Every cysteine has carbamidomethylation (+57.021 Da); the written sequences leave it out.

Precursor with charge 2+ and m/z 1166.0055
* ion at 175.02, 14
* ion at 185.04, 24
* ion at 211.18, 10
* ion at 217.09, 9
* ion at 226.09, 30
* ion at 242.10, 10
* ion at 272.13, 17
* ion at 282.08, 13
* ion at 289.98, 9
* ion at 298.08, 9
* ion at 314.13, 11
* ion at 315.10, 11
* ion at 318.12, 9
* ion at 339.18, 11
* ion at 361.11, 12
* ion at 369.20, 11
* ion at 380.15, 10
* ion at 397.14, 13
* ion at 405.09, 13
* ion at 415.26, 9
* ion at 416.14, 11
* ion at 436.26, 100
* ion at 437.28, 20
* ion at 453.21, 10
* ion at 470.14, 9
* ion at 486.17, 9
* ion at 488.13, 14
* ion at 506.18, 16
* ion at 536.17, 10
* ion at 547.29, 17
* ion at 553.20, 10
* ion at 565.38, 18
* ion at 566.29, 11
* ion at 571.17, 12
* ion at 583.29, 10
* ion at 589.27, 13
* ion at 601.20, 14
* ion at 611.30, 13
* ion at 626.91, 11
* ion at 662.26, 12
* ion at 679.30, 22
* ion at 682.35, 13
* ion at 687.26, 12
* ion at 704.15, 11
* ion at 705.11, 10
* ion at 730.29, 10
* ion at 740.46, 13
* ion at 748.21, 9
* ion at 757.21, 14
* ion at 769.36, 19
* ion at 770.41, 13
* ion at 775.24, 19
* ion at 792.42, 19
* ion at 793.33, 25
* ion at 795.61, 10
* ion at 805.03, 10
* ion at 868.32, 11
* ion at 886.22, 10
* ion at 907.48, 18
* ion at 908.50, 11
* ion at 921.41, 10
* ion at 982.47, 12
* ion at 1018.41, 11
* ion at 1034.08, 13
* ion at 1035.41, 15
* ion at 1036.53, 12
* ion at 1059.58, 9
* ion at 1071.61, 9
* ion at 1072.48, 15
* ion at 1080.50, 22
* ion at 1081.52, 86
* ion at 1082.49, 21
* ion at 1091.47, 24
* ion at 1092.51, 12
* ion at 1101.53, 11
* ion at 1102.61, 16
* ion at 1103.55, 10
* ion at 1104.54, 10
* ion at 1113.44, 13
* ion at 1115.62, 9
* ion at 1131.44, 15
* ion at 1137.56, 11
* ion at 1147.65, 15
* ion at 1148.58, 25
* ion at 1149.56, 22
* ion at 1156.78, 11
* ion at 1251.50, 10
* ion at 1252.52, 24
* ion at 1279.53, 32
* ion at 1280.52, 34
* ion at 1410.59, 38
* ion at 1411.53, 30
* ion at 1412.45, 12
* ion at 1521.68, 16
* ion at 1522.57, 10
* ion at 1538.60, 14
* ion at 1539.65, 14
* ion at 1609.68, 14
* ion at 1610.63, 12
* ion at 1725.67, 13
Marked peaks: {"226.09": "y2", "339.18": "y3", "436.26": "y4", "565.38": "y5", "679.30": "y6", "792.42": "y7", "907.48": "y8", "1279.53": "y11", "1410.59": "y12", "1538.60": "y13", "1609.68": "y14", "175.02": "b2", "289.98": "b3", "405.09": "b4", "506.18": "b5", "793.33": "b8", "921.41": "b9", "547.29": "y5-H2O", "1521.68": "y13-NH3", "272.13": "b3-H2O", "488.13": "b5-H2O", "589.27": "b6-H2O", "704.15": "b7-H2O", "775.24": "b8-H2O", "1035.41": "y9 or b10-NH3", "437.28": "y4+i", "908.50": "y8+i", "1411.53": "y12+i", "1522.57": "y13-NH3+i", "1539.65": "y13+i", "1610.63": "y14+i"}
Top candidate: SSDDTTDAQMDEQDLNEPLAK[+8.0142] - 99%
Elemental formula: C86[13C]6H147N23[15N]2O43S | Calculated mass: 2329.9947 Da | Bond coverage: 15 of 20 | Neutral mass: 2329.996 Da | Order taken from the database: T6-D7, D11-Q13, A20-K21

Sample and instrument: Derived from Homo sapiens. MS used: Orbitrap Fusion. The fragment scans are low resolution (about ±0.5 m/z).